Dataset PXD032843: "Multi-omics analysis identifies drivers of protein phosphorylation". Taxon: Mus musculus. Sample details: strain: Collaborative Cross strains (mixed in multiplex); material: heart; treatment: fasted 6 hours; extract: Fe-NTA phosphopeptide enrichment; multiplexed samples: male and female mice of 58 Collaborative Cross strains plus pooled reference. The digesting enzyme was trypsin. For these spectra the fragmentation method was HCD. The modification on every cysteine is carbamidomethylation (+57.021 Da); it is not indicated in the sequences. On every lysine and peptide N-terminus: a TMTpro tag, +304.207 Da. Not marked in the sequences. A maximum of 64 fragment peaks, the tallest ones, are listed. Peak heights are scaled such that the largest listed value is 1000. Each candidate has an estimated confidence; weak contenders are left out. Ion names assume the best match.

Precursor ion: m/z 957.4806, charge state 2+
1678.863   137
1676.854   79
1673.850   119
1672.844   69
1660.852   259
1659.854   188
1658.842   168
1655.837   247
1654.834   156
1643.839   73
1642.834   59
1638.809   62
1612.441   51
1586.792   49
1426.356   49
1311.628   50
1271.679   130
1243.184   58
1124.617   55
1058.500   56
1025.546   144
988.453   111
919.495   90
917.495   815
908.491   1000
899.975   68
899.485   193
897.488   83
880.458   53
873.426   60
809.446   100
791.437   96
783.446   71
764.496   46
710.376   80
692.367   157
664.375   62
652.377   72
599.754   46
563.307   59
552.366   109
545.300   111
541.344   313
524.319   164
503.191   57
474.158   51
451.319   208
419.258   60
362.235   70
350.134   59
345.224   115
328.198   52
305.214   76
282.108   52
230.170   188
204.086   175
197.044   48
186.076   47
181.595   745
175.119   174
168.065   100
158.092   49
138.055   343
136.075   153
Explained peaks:
m/z 175.119: y1+ +R
m/z 345.224: y3+ +GL
m/z 541.344: y5+ +PV
m/z 783.446: y7+ +NQ
m/z 897.488: y8+ +N
m/z 1025.546: y9+ +Q
m/z 1124.617: y10+ +V
m/z 1271.679: y11+ +F
m/z 362.235: b1+ +G
m/z 419.258: b2+ +G
m/z 158.092: y1-NH3+
m/z 328.198: y3-NH3+
m/z 524.319: y5-NH3+
m/z 652.377: y6-NH3+
m/z 880.458: y8-NH3+
m/z 545.300: b4-H3PO4+
m/z 692.367: b5-H3PO4+
m/z 791.437: b6-H3PO4+
m/z 919.495: b7-H3PO4+
m/z 908.491: p-H3PO4++
m/z 305.214: cleaved tag
Sequence: GGGS(ph)FVQNNQPVGLR (99%)
Theoretical neutral mass: 1912.9481 Da; Source protein: Kinesin-1 heavy chain (Kif5b, Q61768); Position in protein: 942-956; Protein's organism: Mus musculus; Precursor neutral mass: 1912.947 Da